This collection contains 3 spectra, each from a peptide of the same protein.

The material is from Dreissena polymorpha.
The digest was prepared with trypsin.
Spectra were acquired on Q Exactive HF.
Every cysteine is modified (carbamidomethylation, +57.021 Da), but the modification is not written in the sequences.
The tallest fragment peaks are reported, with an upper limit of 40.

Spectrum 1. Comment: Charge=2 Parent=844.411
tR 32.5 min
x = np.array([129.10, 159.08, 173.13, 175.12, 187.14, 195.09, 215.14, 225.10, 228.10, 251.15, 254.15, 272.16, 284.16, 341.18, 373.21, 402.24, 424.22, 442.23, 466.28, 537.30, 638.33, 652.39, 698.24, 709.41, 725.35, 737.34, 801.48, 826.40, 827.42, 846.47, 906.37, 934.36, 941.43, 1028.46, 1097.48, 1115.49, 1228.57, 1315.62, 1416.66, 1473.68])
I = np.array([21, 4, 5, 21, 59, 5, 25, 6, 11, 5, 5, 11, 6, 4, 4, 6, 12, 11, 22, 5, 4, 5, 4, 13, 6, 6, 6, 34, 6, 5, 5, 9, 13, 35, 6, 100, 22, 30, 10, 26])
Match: TLGTSISSDTSGDYKR
Conf.: very strong
Peaks accounted for: 175.12 [y1]; 466.28 [y3]; 638.33 [y5]; 725.35 [y6]; 826.40 [y7]; 941.43 [y8]; 1028.46 [y9]; 1115.49 [y10]; 1228.57 [y11]; 1315.62 [y12]; 1416.66 [y13]; 1473.68 [y14]; 737.34 [y14 2+]; 215.14 [b2]; 272.16 [b3]; 373.21 [b4]; 1097.48 [y10-H2O]; 254.15 [b3-H2O]; 442.23 [b5-H2O]; 187.14 [a2]; 159.08 [internal-GT]

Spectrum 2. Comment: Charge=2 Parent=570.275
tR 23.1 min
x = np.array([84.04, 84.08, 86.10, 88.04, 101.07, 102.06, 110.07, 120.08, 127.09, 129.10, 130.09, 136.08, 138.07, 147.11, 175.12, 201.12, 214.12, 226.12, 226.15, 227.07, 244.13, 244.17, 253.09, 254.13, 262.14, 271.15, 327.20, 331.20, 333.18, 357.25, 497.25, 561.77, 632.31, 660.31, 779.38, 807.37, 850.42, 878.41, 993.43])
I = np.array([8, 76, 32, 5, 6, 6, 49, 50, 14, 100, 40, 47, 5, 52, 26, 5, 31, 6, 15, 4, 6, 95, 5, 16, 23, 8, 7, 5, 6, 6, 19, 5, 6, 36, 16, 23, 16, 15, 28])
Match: NRPEYFADK
Conf.: strong
Peaks accounted for: 147.11 [y1]; 262.14 [y2]; 333.18 [y3]; 271.15 [b2]; 497.25 [b4]; 660.31 [b5]; 807.37 [b6]; 878.41 [b7]; 993.43 [b8]; 129.10 [y1-H2O]; 130.09 [y1-NH3]; 254.13 [b2-NH3]; 632.31 [a5]; 779.38 [a6]; 850.42 [a7]; 561.77 [parent-NH3 2+]; 84.04 [E-H2O immonium]; 84.08 [K-NH3 immonium]; 88.04 [D immonium]; 102.06 [E immonium]; 120.08 [F immonium]; 136.08 [Y immonium]

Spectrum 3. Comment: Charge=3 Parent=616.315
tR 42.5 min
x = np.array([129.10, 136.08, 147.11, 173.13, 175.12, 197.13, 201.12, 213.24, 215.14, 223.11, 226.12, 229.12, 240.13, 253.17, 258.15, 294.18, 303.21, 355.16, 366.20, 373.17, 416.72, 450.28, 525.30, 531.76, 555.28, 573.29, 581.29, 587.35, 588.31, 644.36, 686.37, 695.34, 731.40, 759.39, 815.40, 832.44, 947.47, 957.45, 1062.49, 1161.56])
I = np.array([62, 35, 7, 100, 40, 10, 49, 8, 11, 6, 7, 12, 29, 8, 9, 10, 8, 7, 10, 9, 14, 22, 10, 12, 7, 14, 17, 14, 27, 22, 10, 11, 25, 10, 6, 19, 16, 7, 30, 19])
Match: SLEKDIVDDTSGHFKR
Conf.: very strong
Peaks accounted for: 175.12 [y1]; 303.21 [y2]; 450.28 [y3]; 587.35 [y4]; 294.18 [y4 2+]; 644.36 [y5]; 731.40 [y6]; 366.20 [y6 2+]; 832.44 [y7]; 416.72 [y7 2+]; 947.47 [y8]; 1062.49 [y9]; 531.76 [y9 2+]; 1161.56 [y10]; 581.29 [y10 2+]; 695.34 [y12 2+]; 759.39 [y13 2+]; 201.12 [b2]; 573.29 [b5]; 686.37 [b6]; 555.28 [b5-H2O]; 173.13 [a2]; 229.12 [internal-DI]; 240.13 [internal-EK-H2O]; 258.15 [internal-EK]; 355.16 [internal-EKD-H2O]; 373.17 [internal-EKD]

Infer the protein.
Annexin (DPMN_036687, A0A9D4RP24).

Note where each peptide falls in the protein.
SLEKDIVDDTSGHFKR (135-150), NRPEYFADK (259-267), TLGTSISSDTSGDYKR (308-323).

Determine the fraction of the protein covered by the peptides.
41 out of 331 residues (12%).